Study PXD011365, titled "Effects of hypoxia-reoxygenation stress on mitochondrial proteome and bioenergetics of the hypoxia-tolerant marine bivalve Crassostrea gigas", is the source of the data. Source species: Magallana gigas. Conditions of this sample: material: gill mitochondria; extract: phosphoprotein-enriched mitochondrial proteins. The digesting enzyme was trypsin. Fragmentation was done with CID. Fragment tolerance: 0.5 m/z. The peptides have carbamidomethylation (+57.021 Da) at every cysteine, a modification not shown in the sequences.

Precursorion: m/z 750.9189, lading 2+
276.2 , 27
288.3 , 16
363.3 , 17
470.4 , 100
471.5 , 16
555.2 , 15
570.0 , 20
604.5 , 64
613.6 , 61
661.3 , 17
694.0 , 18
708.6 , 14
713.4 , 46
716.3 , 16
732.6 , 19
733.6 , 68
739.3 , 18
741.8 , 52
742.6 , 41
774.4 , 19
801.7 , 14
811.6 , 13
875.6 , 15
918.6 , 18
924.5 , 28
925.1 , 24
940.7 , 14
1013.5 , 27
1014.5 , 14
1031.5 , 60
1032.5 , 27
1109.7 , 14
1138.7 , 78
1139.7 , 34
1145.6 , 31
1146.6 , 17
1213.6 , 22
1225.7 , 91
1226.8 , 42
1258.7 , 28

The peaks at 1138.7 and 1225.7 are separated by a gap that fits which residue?
Here the gap is 87.0, a match for serine (S) with its residue mass of 87.0.

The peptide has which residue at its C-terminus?
K, lysine.

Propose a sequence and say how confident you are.
1. FQSPTEDLIPIIK (0.99)

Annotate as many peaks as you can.
y4 (470.4), y7 (811.6), y8 (940.7), y10 (1138.7), y10^2 (570.0), y11 (1225.7), y11^2 (613.6), b2 (276.2), b3 (363.3), b8 (918.6), b9 (1031.5), b9-18 (1013.5), precursor-18^2 (741.8), y4 iso1 (471.5), b9 iso1 (1032.5), y10 iso1 (1139.7), y11 iso1 (1226.8)

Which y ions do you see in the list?
y4, y7, y8, y10 and y11.

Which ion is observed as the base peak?
Peak at m/z 470.4, assigned y4: the last 4 residues (PIIK), charge 1+.